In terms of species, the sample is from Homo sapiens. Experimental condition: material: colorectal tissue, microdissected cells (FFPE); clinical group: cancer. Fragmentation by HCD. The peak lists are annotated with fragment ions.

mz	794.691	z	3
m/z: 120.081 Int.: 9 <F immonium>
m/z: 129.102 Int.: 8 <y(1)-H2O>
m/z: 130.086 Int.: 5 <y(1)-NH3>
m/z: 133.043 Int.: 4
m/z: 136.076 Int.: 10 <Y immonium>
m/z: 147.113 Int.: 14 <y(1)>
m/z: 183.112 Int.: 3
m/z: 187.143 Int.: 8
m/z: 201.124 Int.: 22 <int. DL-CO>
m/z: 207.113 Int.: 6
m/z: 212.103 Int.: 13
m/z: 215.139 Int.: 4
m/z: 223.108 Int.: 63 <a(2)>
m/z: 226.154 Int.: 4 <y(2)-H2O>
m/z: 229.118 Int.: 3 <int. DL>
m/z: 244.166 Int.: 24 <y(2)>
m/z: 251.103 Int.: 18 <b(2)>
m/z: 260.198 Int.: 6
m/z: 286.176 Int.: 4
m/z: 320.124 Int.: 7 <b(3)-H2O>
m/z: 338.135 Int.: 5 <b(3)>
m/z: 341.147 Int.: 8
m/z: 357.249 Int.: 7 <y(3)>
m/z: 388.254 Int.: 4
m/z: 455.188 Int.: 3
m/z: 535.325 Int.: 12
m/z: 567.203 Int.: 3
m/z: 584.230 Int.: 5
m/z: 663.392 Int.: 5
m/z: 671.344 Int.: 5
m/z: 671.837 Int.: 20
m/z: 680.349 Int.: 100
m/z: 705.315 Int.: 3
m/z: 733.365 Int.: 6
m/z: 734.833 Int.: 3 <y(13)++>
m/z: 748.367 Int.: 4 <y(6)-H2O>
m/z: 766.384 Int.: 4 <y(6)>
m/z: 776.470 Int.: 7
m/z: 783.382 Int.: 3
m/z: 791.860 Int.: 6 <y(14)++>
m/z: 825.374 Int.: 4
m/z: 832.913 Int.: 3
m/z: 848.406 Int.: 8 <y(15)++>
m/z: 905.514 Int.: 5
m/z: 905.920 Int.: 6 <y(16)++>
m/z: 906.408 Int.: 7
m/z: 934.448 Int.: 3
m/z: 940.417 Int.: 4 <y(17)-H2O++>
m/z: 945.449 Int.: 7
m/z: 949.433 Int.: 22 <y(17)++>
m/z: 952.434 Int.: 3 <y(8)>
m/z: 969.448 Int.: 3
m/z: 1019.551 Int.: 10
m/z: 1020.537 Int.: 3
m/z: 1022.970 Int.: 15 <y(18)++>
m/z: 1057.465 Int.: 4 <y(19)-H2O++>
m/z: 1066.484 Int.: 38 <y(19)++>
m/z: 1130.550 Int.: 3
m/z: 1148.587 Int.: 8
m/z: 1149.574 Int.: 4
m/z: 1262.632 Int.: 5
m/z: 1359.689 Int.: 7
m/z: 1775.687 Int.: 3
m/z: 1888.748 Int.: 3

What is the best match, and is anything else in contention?
SYSFSDLNSTRGDADMYDLPK (high)

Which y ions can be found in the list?
y1, y2, y3, y6, y8, y13, y14, y15, y16, y17, y18 and y19.